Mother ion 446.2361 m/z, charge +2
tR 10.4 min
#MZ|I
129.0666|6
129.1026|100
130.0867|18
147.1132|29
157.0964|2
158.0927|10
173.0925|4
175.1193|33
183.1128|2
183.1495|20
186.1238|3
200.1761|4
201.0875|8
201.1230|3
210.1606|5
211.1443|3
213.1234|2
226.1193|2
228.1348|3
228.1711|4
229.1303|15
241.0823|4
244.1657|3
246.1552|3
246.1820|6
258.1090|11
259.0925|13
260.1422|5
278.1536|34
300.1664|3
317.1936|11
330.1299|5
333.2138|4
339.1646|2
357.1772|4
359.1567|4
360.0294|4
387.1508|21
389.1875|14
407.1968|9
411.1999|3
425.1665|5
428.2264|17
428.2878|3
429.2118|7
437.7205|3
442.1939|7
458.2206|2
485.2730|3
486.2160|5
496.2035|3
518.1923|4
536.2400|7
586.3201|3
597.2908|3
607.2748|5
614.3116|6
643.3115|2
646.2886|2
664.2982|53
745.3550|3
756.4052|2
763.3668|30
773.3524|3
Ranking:
1. KVGAEEMK (0.99)
Modifications: none
Elemental formula: C37H66N10O13S
Matched intensity: 62%
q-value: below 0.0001
Stretches of unproven order: none
Marked peaks: 147.1132 [y1], 278.1536 [y2], 407.1968 [y3], 536.2400 [y4], 607.2748 [y5], 664.2982 [y6], 763.3668 [y7], 228.1711 [b2], 485.2730 [b5], 614.3116 [b6], 745.3550 [b7], 129.1026 [y1-H2O], 130.0867 [y1-NH3], 260.1422 [y2-H2O], 389.1875 [y3-H2O], 646.2886 [y6-H2O], 210.1606 [b2-H2O], 211.1443 [b2-NH3], 597.2908 [b6-NH3], 200.1761 [a2], 586.3201 [a6], 437.7205 [precursor-NH3 2+], 228.1348 [int(VGA)], 258.1090 [int(GAE)], 330.1299 [int(AEE)], 357.1772 [int(VGAE)], 387.1508 [int(GAEE)]

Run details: The origin of the sample is Moorella thermoacetica ATCC 39073. The sample: strain: ATCC 39073. The protease used was trypsin. The instrument in this experiment was Orbitrap Fusion Lumos; ions were fragmented by HCD.